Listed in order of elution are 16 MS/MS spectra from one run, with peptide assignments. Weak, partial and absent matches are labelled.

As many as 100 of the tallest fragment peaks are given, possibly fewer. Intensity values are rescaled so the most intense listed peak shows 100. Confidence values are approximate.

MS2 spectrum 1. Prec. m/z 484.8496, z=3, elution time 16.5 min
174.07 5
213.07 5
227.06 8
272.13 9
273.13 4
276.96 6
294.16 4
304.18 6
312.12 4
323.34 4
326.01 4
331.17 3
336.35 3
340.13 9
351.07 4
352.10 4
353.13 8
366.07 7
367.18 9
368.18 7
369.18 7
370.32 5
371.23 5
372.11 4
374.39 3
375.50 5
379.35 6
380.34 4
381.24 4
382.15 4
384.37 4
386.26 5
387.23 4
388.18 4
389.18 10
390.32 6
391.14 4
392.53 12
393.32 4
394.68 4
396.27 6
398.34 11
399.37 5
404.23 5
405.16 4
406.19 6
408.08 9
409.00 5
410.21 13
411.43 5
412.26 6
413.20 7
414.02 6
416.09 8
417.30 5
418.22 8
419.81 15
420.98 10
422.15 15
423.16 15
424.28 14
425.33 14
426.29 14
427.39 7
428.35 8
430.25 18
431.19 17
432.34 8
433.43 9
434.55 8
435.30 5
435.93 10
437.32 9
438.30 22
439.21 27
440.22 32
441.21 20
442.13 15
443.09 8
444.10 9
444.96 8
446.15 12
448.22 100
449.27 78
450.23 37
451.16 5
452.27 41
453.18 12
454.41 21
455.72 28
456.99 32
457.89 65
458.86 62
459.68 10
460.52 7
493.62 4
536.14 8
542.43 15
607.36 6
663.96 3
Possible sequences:
1. DRHDT(ph)PDPS(ph)PR (98%)
Peaks accounted for: 452.27 precursor-H3PO4+++; 439.21 y3; 438.30 y4-H3PO4; 542.43 b9-H3PO4++ or y9-H3PO4++; 422.15 y3-NH3; 410.21 b7-H3PO4++; 272.13 y2 or b2; 353.13 b5++ or b6-H3PO4++; 536.14 y4

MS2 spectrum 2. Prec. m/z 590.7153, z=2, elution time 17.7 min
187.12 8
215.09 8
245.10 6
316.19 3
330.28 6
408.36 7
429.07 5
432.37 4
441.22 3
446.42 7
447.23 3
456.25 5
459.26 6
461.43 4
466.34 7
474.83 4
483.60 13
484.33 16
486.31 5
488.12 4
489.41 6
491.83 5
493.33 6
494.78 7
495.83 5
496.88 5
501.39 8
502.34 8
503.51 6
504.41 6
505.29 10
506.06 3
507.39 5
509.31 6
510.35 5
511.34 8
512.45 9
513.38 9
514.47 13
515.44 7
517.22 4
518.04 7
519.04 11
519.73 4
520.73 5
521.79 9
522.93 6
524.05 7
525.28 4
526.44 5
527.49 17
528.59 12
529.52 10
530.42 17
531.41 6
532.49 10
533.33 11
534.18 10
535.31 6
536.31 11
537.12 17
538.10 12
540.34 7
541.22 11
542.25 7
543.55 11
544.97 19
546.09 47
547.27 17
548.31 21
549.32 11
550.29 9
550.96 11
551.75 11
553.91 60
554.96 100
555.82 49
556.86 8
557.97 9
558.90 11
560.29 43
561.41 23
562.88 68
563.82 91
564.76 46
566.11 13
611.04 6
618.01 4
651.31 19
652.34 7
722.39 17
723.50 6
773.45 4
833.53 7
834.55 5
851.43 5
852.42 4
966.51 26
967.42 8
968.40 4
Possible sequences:
1. DVDEAY(ph)M(ox)NK (90%)
Peaks accounted for: 966.51 y7; 651.31 y4; 722.39 y5; 530.42 b5; 533.33 y8++; 512.45 b5-H2O; 187.12 a2; 215.09 b2; 967.42 y7 M+1; 408.36 y3; 652.34 y4 M+1; 723.50 y5 M+1; 459.26 b4; 531.41 b5 M+1; 330.28 b3; 851.43 y6; 773.45 b6; 441.22 b4-H2O

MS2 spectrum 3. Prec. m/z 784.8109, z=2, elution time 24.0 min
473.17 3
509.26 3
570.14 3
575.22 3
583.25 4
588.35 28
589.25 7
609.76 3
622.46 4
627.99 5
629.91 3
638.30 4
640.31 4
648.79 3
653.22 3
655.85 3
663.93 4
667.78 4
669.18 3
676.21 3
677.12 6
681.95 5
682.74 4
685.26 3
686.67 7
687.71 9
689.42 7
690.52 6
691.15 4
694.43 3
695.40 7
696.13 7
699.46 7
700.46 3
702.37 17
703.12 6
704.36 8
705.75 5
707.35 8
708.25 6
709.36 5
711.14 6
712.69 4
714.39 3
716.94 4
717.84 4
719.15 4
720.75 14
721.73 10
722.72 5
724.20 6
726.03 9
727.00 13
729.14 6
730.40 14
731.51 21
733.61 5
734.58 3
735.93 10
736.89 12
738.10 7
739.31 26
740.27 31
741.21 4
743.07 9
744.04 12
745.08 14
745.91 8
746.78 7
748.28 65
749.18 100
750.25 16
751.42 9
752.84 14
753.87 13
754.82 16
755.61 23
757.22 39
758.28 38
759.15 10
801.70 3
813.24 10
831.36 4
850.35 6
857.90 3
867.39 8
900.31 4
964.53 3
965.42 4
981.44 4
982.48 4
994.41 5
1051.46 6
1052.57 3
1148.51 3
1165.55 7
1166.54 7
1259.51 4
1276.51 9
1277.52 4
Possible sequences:
1. M(ox)QQNGYENPTY(ph)K (80%)
2. M(ox)QQNGYENPT(ph)YK (10%)
Peaks accounted for for the leading candidate: 588.35 y4; 702.37 y5; 813.24 y6-H2O; 1276.51 y10-NH3; 867.39 b7; 589.25 y4 M+1; 1165.55 y9; 850.35 b7-NH3; 1051.46 y8; 994.41 y7; 981.44 b8; 831.36 y6; 1277.52 y10-NH3 M+1; 1052.57 y8 M+1; 575.22 b5; 473.17 y3-H2O

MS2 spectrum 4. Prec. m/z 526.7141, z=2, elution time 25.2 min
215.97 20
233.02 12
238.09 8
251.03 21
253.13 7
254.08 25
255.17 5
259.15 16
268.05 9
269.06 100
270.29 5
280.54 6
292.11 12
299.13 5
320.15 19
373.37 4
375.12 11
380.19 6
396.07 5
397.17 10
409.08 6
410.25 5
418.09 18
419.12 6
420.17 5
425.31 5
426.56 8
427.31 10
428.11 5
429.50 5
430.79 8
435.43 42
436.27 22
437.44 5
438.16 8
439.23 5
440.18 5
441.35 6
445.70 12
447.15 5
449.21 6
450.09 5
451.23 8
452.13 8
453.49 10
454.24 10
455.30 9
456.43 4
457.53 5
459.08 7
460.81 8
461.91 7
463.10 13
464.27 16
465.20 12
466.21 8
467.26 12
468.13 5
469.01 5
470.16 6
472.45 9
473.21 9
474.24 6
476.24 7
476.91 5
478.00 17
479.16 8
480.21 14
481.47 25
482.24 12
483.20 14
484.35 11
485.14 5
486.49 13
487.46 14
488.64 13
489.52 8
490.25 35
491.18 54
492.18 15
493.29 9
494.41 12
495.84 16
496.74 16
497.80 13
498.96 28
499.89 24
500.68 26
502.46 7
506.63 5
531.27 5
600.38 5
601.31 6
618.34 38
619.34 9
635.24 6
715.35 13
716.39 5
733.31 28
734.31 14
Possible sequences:
1. (pyro)-QAHDSLY(ph)R (95%)
Peaks accounted for: 435.43 b4 or y6++; 618.34 y4; 733.31 y5; 320.15 b3; 418.09 y2; 734.31 y5 M+1; 292.11 a3; 619.34 y4 M+1; 635.24 b6; 419.12 y2 M+1; 531.27 y3

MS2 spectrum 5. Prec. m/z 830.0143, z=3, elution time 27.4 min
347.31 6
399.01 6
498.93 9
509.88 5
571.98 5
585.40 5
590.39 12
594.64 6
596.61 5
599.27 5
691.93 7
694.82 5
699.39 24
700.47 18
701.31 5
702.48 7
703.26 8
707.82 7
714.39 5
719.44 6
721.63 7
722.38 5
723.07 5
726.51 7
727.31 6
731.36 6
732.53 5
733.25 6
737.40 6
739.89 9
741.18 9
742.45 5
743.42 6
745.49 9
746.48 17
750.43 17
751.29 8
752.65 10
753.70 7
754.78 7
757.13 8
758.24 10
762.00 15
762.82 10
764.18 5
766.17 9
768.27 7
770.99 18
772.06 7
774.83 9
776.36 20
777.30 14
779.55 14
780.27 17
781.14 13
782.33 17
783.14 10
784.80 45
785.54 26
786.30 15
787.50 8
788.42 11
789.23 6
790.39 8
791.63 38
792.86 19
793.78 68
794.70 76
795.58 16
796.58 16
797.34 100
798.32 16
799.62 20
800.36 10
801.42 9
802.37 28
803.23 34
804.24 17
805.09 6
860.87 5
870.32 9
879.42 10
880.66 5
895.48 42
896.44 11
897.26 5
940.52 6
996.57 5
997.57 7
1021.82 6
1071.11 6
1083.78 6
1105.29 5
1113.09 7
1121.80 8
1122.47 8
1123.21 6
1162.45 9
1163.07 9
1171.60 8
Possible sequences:
1. RPTETNPVTSNS[+79.9663]DEEC[+58.0055]NETVK (85%)
Peaks accounted for: 895.48 b8 or y15++; 699.39 b6; 590.39 y5; 498.93 b9++; 1171.60 b20++; 703.26 y11++; 347.31 y3; 996.57 b9; 585.40 b5

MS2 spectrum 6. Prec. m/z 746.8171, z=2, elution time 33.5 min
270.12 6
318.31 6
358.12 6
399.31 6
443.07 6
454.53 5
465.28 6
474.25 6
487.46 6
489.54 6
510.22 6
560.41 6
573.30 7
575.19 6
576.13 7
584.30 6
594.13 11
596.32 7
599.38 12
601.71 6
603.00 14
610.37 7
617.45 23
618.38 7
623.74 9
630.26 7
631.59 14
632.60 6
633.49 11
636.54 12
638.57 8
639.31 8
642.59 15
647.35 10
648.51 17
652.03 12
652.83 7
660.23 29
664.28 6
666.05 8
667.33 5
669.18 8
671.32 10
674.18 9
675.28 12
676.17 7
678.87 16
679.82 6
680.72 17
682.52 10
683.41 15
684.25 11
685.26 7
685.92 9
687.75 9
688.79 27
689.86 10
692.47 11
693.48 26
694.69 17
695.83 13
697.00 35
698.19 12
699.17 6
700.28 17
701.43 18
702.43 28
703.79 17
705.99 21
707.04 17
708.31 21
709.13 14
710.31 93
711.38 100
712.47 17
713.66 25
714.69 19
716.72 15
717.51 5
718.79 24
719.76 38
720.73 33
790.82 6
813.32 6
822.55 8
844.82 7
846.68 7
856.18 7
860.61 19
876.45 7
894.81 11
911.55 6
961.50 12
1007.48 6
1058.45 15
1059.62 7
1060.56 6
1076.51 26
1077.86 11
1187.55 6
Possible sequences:
1. SSLEDTY(ph)GAGDGLK (90%)
Peaks accounted for: 1076.51 y10; 617.45 y7; 860.61 y8; 961.50 y9; 599.38 y7-H2O; 633.49 b6; 876.45 b7; 618.38 y7 M+1; 489.54 y5; 560.41 y6; 399.31 b4-H2O; 1187.55 y11-H2O; 270.12 b3-H2O

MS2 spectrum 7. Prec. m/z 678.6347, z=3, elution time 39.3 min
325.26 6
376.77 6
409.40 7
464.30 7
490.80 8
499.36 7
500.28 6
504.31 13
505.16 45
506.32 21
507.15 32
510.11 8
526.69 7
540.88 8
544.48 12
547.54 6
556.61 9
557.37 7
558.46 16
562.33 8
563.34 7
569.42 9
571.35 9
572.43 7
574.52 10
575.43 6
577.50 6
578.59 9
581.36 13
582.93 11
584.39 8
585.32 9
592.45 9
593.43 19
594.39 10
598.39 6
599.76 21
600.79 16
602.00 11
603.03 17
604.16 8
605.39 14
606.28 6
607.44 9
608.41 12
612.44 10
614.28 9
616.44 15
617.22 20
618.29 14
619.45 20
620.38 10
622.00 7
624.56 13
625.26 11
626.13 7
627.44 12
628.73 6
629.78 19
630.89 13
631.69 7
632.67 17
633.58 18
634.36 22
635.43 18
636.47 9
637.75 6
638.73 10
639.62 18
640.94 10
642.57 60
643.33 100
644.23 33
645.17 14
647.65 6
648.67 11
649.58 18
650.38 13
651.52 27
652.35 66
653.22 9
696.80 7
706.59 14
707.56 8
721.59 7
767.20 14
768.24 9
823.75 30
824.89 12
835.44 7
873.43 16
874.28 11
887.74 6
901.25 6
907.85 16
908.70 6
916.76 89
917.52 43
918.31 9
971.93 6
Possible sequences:
1. TTSVISHTY(ph)EEIETESK (90%)
Peaks accounted for: 916.76 y15++; 823.75 y13++; 593.43 y5; 571.35 b6-H2O; 464.30 y4; 835.44 y7

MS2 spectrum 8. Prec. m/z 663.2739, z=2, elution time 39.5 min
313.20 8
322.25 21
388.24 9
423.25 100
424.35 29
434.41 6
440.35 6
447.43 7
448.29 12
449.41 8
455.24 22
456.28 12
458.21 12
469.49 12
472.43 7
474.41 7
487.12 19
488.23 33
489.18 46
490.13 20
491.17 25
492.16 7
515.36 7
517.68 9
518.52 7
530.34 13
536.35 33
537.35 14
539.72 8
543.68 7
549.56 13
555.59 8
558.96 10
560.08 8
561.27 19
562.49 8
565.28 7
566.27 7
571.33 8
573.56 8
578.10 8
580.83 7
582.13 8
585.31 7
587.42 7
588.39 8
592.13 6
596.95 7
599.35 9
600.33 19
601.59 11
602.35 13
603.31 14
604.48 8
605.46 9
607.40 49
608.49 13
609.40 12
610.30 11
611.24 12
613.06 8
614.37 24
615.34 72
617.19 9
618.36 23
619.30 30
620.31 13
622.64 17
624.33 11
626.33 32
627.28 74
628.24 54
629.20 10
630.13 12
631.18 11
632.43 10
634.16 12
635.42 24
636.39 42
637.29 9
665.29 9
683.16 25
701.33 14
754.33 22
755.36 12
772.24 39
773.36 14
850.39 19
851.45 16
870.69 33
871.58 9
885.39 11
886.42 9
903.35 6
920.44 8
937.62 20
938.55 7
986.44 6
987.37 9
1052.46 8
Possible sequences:
1. EGSDSY(ph)AITFR (99%)
Peaks accounted for: 423.25 y3; 607.40 y5; 772.24 b7-H2O; 536.35 y4; 424.35 y3 M+1; 322.25 y2; 850.39 y6; 773.36 b7-H2O M+1; 537.35 y4 M+1; 608.49 y5 M+1; 469.49 y7++; 458.21 b5-H2O; 920.44 y7-NH3; 1052.46 y8; 903.35 b8; 986.44 b9-H2O

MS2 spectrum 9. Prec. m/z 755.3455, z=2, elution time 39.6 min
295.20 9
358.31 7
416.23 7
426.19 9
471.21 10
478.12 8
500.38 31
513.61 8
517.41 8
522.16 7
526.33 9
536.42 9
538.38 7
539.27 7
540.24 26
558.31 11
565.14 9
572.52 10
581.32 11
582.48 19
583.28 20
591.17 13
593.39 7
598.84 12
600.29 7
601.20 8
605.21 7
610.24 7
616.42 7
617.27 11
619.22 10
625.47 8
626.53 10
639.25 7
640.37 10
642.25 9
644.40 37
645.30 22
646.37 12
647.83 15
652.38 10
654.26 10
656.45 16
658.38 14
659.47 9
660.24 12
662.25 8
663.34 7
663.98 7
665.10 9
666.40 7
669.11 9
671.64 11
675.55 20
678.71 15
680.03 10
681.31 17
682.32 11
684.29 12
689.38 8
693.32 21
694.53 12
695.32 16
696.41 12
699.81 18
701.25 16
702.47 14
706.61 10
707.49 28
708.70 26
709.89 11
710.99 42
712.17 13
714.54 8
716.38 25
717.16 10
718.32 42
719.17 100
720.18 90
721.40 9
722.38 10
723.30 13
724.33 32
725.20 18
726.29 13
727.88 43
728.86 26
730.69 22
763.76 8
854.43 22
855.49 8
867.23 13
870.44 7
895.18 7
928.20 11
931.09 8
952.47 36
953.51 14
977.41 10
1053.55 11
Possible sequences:
1. IEDVTPIPS(ph)DSTR (85%)
Peaks accounted for: 644.40 y6-H3PO4; 952.47 y8; 540.24 b5-H2O; 854.43 y8-H3PO4; 953.51 y8 M+1; 1053.55 y9; 558.31 b5; 358.31 b3

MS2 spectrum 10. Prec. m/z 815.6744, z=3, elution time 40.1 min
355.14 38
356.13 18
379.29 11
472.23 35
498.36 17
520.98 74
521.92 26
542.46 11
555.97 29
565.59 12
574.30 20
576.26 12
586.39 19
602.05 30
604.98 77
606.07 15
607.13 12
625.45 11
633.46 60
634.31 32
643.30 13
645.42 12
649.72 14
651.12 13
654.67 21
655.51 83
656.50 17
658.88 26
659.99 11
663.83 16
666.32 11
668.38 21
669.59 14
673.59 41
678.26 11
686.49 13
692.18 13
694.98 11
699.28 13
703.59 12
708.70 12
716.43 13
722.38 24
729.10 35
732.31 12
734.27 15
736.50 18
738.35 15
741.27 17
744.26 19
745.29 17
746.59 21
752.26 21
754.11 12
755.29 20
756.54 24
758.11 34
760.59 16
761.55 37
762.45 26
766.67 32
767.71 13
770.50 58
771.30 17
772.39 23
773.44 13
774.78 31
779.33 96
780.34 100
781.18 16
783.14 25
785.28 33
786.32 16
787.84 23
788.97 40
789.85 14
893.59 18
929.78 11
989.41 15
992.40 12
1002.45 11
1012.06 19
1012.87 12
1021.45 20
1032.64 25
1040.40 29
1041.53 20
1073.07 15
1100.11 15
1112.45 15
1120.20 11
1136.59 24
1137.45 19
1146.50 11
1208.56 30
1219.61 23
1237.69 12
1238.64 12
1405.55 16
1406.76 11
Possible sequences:
1. ETSSPGTDDVFTPAPSDS(ph)PSSQR (75%)
2. ETSSPGTDDVFTPAPS(ph)DSPSSQR (10%)
Peaks accounted for for the leading candidate: 655.51 y12++; 604.98 y11++; 520.98 y9++; 729.10 y13++; 1208.56 y11; 1040.40 y9; 783.14 precursor-H3PO4+++; 1041.53 y9 M+1; 574.30 y5; 893.59 y16++; 741.27 y6; 1405.55 b14; 989.41 b10; 643.30 y6-H3PO4; 703.59 b14++

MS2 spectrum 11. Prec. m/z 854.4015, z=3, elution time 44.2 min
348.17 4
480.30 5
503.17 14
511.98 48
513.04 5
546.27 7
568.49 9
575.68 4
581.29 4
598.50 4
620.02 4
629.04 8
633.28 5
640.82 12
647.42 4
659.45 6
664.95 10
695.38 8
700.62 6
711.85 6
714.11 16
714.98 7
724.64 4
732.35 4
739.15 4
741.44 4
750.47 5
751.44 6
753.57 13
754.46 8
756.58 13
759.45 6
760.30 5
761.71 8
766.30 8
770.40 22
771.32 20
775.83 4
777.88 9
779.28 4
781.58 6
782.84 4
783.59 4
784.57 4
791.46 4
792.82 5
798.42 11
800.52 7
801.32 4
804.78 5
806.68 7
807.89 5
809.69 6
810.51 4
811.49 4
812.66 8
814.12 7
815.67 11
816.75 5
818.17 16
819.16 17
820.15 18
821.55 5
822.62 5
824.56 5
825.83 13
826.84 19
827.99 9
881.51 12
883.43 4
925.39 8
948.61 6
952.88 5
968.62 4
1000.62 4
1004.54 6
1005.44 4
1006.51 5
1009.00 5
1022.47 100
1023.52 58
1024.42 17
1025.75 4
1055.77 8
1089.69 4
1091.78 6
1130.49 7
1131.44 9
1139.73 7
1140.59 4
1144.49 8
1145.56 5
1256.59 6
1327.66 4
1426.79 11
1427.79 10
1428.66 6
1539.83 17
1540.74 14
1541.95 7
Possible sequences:
1. VLAPASTLQSSY(ph)QIPTENSM(ox)TAR (85%)
2. VLAPASTLQSS(ph)YQIPTENSM(ox)TAR (10%)
Peaks accounted for for the leading candidate: 1022.47 y9; 1023.52 y9 M+1; 511.98 y9++; 770.40 b14++; 819.16 b15++; 1539.83 b14; 714.11 b13++; 1540.74 b14 M+1; 753.57 b8; 881.51 b9; 1426.79 b13; 1427.79 b13 M+1; 568.49 y10++; 925.39 y8; 761.71 b14-H2O++; 754.46 b8 M+1; 695.38 y6; 1139.73 y20++; 1004.54 y9-H2O; 824.56 y7; 1005.44 y9-H2O M+1; 581.29 y5; 968.62 b10

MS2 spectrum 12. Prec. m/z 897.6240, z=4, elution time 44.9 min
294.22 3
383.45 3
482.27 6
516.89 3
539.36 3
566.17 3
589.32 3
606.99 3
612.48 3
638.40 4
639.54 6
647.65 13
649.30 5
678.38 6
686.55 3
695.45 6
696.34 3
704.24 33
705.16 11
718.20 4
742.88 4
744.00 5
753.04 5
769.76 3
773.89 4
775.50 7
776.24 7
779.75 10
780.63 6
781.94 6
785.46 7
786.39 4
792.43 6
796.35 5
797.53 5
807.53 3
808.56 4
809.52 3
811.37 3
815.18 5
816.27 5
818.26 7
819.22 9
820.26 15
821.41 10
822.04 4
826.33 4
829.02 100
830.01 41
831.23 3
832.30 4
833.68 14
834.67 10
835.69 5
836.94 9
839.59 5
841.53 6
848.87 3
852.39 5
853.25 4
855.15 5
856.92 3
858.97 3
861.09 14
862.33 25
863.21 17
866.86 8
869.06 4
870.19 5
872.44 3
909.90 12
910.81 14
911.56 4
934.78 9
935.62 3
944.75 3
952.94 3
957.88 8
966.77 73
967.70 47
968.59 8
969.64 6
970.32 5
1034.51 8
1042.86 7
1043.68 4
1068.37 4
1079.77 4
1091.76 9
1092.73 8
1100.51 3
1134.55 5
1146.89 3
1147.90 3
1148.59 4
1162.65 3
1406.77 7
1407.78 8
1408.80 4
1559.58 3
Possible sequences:
1. M(ox)LPHAPGVQM(ox)QAIPEDAIPEES(ph)GDEDEDDPDK (85%)
Peaks accounted for: 829.02 y14++; 966.77 b18++; 704.24 b13++; 647.65 b12++; 909.90 b17++; 779.75 y14-H3PO4++; 819.22 b8; 1091.76 y19++; 1407.78 b13 M+1; 1406.77 b13; 718.20 y6; 566.17 b5; 589.32 y5; 1559.58 y13

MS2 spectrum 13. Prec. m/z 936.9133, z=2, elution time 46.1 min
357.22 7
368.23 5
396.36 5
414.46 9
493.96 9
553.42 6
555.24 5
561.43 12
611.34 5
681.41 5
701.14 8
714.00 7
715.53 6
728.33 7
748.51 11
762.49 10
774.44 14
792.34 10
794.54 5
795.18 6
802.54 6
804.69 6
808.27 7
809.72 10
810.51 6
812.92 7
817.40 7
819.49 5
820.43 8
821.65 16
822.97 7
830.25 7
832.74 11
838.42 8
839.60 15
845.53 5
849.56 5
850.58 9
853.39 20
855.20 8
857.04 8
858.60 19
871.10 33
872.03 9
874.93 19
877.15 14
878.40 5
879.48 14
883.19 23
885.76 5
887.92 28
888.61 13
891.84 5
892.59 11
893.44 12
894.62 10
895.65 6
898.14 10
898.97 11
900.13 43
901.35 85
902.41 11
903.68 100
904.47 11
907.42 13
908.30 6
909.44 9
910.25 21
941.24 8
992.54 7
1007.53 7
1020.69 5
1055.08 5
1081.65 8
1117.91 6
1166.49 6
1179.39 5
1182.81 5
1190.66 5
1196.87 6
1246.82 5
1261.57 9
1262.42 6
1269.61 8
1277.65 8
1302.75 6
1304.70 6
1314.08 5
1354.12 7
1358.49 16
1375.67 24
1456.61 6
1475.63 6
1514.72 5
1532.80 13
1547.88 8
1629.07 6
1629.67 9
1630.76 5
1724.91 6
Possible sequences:
1. VVEAVNS(ph)DSDSEFGIPK (70%)
2. VVEAVNSDSDS(ph)EFGIPK (20%)
3. VVEAVNSDS(ph)DSEFGIPK (10%)
Peaks accounted for for the leading candidate: 1375.67 y12; 1358.49 y12-NH3; 561.43 y5; 892.59 y8; 762.49 b7-NH3; 414.46 y4; 1629.67 b15; 1261.57 y11; 1277.65 y12-H3PO4; 357.22 y3; 1456.61 y13-H2O; 1262.42 y11 M+1; 1166.49 b11-NH3; 1630.76 b15 M+1; 681.41 b7-H3PO4; 396.36 y4-H2O

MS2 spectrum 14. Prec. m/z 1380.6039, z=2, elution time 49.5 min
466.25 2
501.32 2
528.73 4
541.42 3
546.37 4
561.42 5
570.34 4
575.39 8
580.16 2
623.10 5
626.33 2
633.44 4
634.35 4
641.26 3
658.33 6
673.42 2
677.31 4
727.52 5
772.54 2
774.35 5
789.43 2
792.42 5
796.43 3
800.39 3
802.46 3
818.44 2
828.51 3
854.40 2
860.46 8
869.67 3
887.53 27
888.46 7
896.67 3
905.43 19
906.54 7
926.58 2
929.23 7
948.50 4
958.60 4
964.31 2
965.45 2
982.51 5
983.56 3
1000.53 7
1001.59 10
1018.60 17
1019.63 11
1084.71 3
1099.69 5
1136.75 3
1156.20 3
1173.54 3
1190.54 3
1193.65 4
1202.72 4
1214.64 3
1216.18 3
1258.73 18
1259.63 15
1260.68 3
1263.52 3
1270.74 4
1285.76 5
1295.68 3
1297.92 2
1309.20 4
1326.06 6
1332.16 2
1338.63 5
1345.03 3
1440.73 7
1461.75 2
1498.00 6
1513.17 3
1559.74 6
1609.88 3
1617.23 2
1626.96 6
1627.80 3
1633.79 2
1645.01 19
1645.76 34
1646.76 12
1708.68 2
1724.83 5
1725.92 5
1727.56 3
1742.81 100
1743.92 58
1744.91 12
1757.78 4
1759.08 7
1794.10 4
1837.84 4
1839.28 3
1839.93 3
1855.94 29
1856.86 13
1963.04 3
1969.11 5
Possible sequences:
1. DSGSDTASAIIPSTTPSVDSDDES(ph)VVK (55%)
2. DSGSDTASAIIPSTTPSVDS(ph)DDESVVK (25%)
Peaks accounted for for the leading candidate: 1742.81 y16; 1743.92 y16 M+1; 1645.76 y15; 1855.94 y17; 887.53 b10-H2O; 905.43 b10; 1645.01 y16-H3PO4; 1258.73 y12-H3PO4; 1018.60 b11; 1259.63 y11; 1856.86 y17 M+1; 1646.76 y15 M+1; 1019.63 b11 M+1; 1001.59 b11-NH3; 860.46 y8-H3PO4; 1000.53 b11-H2O; 906.54 b10 M+1; 1440.73 y13-NH3; 658.33 y6-H3PO4; 1725.92 y16-H2O M+1; 1724.83 y16-H2O; 792.42 b9; 1969.11 y18; 774.35 b9-H2O; 1285.76 b14-H2O; 1338.63 y12-H2O; 1837.84 y17-H2O; 958.60 y8; 1202.72 b13; 634.35 b7; 1260.68 y11 M+1; 854.40 y7-NH3

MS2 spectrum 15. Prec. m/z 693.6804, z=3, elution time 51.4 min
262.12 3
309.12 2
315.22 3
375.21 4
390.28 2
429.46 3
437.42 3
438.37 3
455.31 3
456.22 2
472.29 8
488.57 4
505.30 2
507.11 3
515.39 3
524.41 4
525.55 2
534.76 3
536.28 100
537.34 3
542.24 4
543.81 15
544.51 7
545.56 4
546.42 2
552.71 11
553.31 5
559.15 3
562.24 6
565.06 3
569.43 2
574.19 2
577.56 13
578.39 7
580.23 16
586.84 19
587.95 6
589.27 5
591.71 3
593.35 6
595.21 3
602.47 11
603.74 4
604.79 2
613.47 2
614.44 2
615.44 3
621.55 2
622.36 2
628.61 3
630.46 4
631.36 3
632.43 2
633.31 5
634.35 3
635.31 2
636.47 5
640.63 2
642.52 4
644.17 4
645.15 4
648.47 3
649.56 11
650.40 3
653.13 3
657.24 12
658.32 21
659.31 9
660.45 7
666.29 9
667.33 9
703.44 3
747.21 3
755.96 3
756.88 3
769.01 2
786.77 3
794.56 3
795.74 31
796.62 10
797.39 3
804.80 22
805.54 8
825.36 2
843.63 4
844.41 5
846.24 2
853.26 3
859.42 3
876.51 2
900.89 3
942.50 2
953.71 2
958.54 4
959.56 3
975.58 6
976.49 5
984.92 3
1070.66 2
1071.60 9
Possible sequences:
1. ATGNQPPPLVGTY(ph)NTLLSR (55%)
2. ATGNQPPPLVGT(ph)YNTLLSR (40%)
Peaks accounted for for the leading candidate: 804.80 y14++; 543.81 y9-H2O++; 552.71 y9++; 602.47 y10++; 666.29 b7; 472.29 b5; 975.58 b10; 589.27 y5; 375.21 y3; 262.12 y2; 703.44 y6; 876.51 b9

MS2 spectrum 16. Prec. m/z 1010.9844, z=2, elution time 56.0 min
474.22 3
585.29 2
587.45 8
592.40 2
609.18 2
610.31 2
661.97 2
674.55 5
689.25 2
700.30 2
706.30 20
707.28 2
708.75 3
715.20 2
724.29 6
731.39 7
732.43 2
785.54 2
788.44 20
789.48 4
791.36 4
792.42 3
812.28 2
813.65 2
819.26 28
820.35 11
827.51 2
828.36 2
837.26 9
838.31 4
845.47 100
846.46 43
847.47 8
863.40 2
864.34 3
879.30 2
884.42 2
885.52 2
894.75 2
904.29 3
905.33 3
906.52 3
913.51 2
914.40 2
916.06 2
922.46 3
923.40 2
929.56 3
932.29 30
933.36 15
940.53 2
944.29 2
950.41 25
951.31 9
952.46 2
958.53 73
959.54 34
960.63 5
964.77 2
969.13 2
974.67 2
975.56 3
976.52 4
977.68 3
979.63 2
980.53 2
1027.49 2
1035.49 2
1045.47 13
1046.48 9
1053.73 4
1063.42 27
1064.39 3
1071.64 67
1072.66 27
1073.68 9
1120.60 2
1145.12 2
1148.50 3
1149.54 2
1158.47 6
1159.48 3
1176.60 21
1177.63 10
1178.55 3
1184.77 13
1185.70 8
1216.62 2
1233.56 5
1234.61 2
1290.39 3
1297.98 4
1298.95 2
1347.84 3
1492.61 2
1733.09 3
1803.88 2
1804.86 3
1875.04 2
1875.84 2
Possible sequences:
1. SYDY(ph)DLIIIGGGSGGLAAAK (50%)
2. SY(ph)DYDLIIIGGGSGGLAAAK (45%)
Peaks accounted for for the leading candidate: 845.47 y11; 958.53 y12; 1071.64 y13; 846.46 y11 M+1; 959.54 y12 M+1; 932.29 b7-H2O; 819.26 b6-H2O; 1072.66 y13 M+1; 1063.42 b8; 950.41 b7; 1176.60 b9; 788.44 y10; 706.30 b5-H2O; 933.36 b7-H2O M+1; 1045.47 b8-H2O; 1184.77 y14; 820.35 b6-H2O M+1; 1177.63 b9 M+1; 951.31 b7 M+1; 837.26 b6; 1046.48 b8-H2O M+1; 587.45 y7; 1185.70 y14 M+1; 731.39 y9; 1158.47 b9-H2O; 724.29 b5; 674.55 y8; 1233.56 b10; 838.31 b6 M+1; 789.48 y10 M+1; 1053.73 y13-H2O; 1064.39 b8 M+1; 922.46 a7; 1804.86 b18 M+1; 1148.50 a9; 1803.88 b18; 732.43 y9 M+1; 940.53 y12-H2O; 707.28 b5-H2O M+1; 1035.49 a8; 1234.61 b10 M+1; 609.18 b4

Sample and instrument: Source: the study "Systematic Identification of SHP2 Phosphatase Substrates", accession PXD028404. Material from Homo sapiens was analysed. The study identifies direct substrates of the tyrosine phosphatase SHP2 (PTPN11) by combining three phosphoproteomic experiments in SHP2-knockout HEK293 cells re-expressing wild-type or substrate-trapping (C459S/D425A) SHP2 after EGF stimulation. The experiments are pull-down of the trapping mutant complex, global phosphotyrosine profiling, and an in vitro dephosphorylation assay of vanadate-released trapped substrates. DOK1 pull-downs were used for validation. Recorded for this sample: strain: HEK293 SHP2 knockout; material: cells; genotype: wild-type SHP2; treatment: EGF; extract: global, PT66 phosphotyrosine antibody and PolyMAC enrichment. Enzymatic digestion was performed using trypsin. MS2 spectra: CID, acquired on LTQ Orbitrap Velos. Fragment tolerance: 0.5 m/z.